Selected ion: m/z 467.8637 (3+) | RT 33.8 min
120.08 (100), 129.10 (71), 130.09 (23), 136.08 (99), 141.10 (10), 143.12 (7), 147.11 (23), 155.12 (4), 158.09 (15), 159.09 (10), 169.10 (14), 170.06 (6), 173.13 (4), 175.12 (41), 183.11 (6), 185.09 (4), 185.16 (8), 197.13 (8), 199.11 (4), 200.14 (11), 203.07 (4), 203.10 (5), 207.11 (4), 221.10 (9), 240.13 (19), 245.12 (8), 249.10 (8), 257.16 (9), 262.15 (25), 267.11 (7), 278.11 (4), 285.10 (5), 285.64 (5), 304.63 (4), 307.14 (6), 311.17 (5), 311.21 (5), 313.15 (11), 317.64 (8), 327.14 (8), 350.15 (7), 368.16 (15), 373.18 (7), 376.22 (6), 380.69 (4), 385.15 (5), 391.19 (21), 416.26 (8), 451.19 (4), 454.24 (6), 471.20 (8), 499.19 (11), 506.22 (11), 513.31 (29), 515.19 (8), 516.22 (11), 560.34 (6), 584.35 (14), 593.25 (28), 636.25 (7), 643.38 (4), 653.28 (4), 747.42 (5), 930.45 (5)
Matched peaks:
120.08	immonium F
158.09	y1-NH3
175.12	y1
203.10	a2
245.12	y2-NH3
262.15	y2
350.15	b3-H2O
368.16	b3
373.18	y3-H2O
391.19	y3
451.19	b4-CH4SO
506.22	y4
515.19	b4
593.25	y5
Best hit: TEHM(ox)FFSDESR
Chance of being right: 0.99
Modifications: oxidation on M4; Calculated mass: 1400.5667 Da; Mass error: +1.8 ppm; Intensity explained: 34%; Bonds covered: 7 of 10; Source protein: Pyruvate, phosphate dikinase (ppdK, Q73MK7); Location: 579-589; Organism: Treponema denticola; Order not fixed by the main ion series: T1-H3

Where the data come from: The sample material stems from Treponema denticola ATCC 35405. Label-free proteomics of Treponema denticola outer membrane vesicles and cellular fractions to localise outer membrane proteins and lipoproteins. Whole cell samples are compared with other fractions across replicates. The sample: strain: ATCC 35405. The peptides come from proteins digested with trypsin. MS/MS acquired on Q Exactive.